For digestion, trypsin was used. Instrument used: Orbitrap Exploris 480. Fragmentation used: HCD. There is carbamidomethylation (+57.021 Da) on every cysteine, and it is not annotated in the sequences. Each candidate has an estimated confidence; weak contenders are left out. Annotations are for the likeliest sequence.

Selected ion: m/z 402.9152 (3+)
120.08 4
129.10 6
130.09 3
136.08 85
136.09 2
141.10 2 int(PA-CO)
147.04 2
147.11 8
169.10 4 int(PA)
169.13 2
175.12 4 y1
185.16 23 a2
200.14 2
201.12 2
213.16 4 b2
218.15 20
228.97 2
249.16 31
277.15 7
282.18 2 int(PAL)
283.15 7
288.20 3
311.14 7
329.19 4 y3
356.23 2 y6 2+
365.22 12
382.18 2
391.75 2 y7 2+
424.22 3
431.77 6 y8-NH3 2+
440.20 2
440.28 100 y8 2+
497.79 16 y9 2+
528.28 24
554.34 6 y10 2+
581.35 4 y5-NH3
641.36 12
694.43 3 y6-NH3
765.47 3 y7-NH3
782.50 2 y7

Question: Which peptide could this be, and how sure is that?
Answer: VIDPALLRPGR (99%)

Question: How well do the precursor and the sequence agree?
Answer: The calculated m/z is 402.9154, so the error is -0.6 ppm.

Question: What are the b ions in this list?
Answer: b2.